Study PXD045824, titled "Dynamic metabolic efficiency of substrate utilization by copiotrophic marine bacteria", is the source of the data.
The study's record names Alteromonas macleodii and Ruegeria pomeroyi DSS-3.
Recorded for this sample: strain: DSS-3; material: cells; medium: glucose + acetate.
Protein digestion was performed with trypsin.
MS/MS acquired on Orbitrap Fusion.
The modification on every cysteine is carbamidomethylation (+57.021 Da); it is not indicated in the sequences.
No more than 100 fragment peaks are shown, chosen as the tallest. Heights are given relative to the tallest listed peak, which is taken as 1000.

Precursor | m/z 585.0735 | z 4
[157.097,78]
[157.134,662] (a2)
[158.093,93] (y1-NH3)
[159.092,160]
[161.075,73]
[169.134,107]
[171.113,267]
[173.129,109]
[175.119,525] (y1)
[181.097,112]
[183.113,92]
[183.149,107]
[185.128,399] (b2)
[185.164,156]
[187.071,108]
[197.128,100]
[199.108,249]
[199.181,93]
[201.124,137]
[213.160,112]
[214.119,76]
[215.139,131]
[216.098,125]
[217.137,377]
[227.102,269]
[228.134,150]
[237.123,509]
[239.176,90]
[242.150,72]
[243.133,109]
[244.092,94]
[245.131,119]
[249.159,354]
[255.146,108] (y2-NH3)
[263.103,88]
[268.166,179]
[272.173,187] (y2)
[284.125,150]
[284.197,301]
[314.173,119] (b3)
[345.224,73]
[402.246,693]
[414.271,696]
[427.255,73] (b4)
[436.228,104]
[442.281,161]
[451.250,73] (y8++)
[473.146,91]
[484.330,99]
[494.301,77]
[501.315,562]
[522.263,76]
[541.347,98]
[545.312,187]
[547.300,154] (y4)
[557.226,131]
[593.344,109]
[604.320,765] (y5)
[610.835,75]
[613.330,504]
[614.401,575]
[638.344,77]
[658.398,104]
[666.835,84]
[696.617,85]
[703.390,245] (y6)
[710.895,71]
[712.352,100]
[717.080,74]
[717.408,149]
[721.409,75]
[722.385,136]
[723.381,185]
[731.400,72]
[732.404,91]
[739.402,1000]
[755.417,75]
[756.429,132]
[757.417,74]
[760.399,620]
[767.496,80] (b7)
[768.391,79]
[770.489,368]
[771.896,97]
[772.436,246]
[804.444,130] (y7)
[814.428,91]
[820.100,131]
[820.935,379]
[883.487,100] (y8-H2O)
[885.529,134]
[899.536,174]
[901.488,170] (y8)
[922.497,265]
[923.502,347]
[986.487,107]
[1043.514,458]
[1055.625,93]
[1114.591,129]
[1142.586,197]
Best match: AIEIVKLPESLGGEPTVGFQPR - 0.99
Modified residues: none | Formula: C106H173N27O32 | Error: -3.9 ppm | Share of listed intensity explained: 19% | Cleavages seen: 11 of 21 | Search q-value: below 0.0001 | Species: Ruegeria pomeroyi | Measured neutral mass: 2336.265 Da | Stretches of unproven order: A1-I2, V5-L7, P8-E14, F19-Q20